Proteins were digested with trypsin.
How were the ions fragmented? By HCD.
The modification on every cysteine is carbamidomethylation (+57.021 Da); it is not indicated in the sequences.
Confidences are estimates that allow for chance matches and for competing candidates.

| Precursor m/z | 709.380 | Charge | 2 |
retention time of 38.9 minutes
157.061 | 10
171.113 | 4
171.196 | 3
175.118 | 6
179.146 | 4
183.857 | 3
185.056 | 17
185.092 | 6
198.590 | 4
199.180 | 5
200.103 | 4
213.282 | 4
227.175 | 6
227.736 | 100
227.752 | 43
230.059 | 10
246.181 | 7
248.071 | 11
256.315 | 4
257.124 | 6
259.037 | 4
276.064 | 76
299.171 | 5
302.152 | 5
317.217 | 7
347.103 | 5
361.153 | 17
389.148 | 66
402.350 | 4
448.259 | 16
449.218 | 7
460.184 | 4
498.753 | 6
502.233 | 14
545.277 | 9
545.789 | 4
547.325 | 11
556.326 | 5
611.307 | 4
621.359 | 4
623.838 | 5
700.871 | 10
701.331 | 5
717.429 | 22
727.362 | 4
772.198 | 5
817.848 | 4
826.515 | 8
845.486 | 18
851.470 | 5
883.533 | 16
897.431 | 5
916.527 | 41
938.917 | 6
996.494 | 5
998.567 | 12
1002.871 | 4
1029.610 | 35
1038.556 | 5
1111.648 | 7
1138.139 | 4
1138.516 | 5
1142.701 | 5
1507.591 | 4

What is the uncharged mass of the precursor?
1416.745 Da [(m/z − 1.00728) × 2].

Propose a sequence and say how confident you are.
CDIIAQGIVMAVK (prob. 99%)

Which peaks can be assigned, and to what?
- 171.11: internal GI
- 199.18: internal II-28
- 200.10: internal AQ
- 227.18: internal II
- 246.18: y2
- 248.07: a2
- 257.12: internal AQG
- 276.06: b2
- 299.17: internal QGI
- 302.15: internal VMA
- 317.22: y3
- 361.15: a3
- 389.15: b3
- 448.26: y4
- 502.23: b4
- 547.33: y5
- 700.87: p-17^2
- 701.33: b6
- 717.43: y7
- 845.49: y8
- 916.53: y9
- 1029.61: y10
- 1142.70: y11

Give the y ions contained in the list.
y2, y3, y4, y5, y7, y8, y9, y10 and y11.